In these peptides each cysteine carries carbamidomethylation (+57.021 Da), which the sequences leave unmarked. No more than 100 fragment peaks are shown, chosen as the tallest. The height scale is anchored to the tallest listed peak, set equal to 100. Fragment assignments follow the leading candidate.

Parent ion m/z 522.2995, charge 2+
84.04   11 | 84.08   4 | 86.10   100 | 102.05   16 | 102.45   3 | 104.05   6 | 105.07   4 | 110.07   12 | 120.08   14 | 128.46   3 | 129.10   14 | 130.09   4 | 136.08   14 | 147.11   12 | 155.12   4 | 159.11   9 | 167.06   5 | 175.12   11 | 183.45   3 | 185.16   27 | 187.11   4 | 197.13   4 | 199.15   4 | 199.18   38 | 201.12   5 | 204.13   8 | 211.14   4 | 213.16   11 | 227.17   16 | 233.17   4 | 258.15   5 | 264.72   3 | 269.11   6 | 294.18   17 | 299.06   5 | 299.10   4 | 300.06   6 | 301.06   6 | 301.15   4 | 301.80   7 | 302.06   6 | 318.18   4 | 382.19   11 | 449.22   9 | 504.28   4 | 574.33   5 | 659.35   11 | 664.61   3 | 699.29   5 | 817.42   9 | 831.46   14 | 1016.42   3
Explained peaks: 84.08: imm K-NH3 | 86.10: imm L/I | 104.05: imm M | 129.10: y1-H2O | 130.09: y1-NH3 | 147.11: y1 | 187.11: y2-NH3 | 199.18: a2 | 204.13: y2 | 211.14: PI internal | 227.17: b2 | 301.15: y3-NH3 | 318.18: y3 | 449.22: y4 | 659.35: y6 | 817.42: y8
Proposed peptide: ILASPIMNGK
Match confidence: 0.99
Other possibilities: -
Modifications: none | Formula: C46H82N12O13S | Monoisotopic mass: 1042.5845 Da | Share of listed intensity explained: 47% | Bond coverage: 6 of 9 | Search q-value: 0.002 | Neutral mass: 1042.584 Da | Peptide ends: one end was not made by the enzyme | Order taken from the database: A3-S4, P5-I6

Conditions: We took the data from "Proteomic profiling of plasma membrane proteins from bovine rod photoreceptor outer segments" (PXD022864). Organisms in this study: Bos taurus and Mus musculus. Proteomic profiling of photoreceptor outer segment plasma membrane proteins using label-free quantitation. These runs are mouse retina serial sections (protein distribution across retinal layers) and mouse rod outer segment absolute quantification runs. Recorded for this sample: material: retina serial section; section number: 1. Protease used: trypsin. Precursors were fragmented using HCD; instrument: Q Exactive HF.